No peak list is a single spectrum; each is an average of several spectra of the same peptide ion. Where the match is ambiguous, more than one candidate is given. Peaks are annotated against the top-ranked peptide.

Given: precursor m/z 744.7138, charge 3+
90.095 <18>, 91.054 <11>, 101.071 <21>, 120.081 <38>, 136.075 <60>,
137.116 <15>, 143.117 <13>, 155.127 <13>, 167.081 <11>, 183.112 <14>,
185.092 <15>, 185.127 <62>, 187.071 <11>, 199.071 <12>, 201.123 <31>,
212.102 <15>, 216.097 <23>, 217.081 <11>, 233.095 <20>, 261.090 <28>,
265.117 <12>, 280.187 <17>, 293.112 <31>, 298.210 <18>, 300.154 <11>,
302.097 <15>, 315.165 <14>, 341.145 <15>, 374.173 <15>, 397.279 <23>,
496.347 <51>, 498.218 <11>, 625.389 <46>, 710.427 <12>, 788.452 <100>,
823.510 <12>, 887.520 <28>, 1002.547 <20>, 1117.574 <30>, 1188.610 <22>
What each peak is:
| m/z | ion |
|---|---|
| 185.13 | y1 |
| 298.21 | y2 |
| 397.28 | y3 |
| 496.35 | y4 |
| 625.39 | y5 |
| 788.45 | y6 |
| 887.52 | y7 |
| 1002.55 | y8 |
| 1117.57 | y9 |
| 1188.61 | y10 |
| 201.12 | a2 |
| 187.07 | internal AD |
| 199.07 | internal DT-H2O |
| 216.10 | internal SQ |
| 217.08 | internal DT |
| 265.12 | internal YE-CO |
| 293.11 | internal YE |
| 300.15 | internal LAD |
| 302.10 | internal ADD |
| 101.07 | immonium Q |
| 136.08 | immonium Y |
Shortlist: {"LDLDTASSQLADDVYEVVLR[+10.0083]": 0.99}
Mods: a heavy SILAC label on R20 | Elemental formula: C90[13C]6H156N20[15N]4O36 | Calculated mass: 2231.1197 Da | Explained intensity: 68% | Bond coverage: 10 of 19 | Protein match: Protein-export protein SecB (secB, P0AG86) | Location: 42-61 | Taxon: Escherichia coli | Residues whose order the peaks leave open: L1-L10

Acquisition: This one is from Escherichia coli. Which fragmentation method? HCD.